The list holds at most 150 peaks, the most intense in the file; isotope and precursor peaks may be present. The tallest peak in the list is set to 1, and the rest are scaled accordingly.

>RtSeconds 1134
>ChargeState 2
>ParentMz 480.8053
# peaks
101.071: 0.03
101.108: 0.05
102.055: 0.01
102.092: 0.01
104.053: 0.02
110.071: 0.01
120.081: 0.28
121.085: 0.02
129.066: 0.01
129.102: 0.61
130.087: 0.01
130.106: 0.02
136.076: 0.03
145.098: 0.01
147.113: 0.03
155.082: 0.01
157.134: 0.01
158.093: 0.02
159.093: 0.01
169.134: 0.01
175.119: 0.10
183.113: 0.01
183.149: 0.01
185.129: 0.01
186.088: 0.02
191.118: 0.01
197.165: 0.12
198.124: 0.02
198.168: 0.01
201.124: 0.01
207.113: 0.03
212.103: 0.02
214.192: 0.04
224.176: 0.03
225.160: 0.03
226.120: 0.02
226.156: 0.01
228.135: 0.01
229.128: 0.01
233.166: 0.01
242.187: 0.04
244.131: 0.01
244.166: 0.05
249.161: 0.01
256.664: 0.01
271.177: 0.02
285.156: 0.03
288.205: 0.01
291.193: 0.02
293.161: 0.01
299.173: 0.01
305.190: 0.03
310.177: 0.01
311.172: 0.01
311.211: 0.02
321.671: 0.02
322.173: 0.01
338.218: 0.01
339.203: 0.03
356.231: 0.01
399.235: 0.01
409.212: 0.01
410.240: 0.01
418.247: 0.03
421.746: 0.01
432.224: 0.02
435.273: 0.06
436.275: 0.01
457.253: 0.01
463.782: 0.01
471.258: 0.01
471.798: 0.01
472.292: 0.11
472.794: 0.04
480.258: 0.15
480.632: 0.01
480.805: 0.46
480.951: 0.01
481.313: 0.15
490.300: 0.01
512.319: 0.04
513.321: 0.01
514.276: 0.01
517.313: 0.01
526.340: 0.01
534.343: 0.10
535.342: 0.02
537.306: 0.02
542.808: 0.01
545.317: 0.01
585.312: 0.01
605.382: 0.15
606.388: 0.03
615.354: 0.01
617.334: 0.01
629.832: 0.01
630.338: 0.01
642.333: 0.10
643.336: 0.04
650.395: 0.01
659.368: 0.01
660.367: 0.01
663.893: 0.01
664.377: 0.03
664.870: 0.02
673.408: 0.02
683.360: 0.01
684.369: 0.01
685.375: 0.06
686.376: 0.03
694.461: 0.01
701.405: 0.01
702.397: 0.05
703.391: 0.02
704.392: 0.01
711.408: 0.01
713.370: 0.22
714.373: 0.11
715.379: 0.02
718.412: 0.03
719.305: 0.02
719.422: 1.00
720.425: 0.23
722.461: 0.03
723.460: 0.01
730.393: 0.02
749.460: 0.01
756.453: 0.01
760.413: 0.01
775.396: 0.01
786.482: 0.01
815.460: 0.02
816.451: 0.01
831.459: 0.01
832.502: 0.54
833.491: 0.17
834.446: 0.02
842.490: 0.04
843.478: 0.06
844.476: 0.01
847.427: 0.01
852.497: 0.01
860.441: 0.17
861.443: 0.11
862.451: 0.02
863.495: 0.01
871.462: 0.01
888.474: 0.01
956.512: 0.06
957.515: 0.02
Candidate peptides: {"KINAVFIR": "99%"}
Calculated mass: 959.5916 Da
Mass error: +4.6 ppm
Explained intensity: 51%
Cleavages seen: 7 of 7
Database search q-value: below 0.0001
Species: Methanococcus maripaludis
Marked peaks: 101.11 a1, 120.08 imm F, 121.09 imm F 13C, 158.09 y1-NH3, 175.12 y1, 186.09 internal NA, 214.19 a2, 224.18 b2-H2O, 225.16 b2-NH3, 228.14 internal IN, 242.19 b2, 271.18 y2-NH3, 285.16 internal NAV, 288.21 y2, 299.17 internal INA, 338.22 b3-H2O, 339.20 b3-NH3, 356.23 b3, 410.24 b4-NH3, 418.25 y3-NH3, 432.22 internal NAVF, 435.27 y3, 436.28 y3 13C, 471.80 precursor-H2O^2+, 472.29 precursor-NH3^2+, 472.79 precursor-NH3^2+ 13C, 480.81 precursor^2+, 517.31 y4-NH3, 526.34 b5, 534.34 y4, 535.34 y4 13C, 605.38 y5, 606.39 y5 13C, 673.41 b6, 702.40 y6-NH3, 719.42 y6, 720.43 y6 13C, 786.48 b7, 832.50 y7
Further peaks fit a co-eluting peptide: IERLPILDKNTK (3+, m/z 480.63): 147.11 y1, 399.24 b3, 490.30 y4, 512.32 b4, 718.41 y6, 722.46 b6

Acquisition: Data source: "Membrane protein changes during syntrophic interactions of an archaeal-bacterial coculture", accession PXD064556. Species listed for the study: Nitratidesulfovibrio vulgaris str. Hildenborough and Methanococcus maripaludis S2. Experimental condition: treatment: monoculture; material: whole cells; medium: CCMA medium, anaerobic, 37 °C; time: stationary phase. The digestion used trypsin. Note that the data were acquired on Orbitrap Exploris 480 with HCD fragmentation.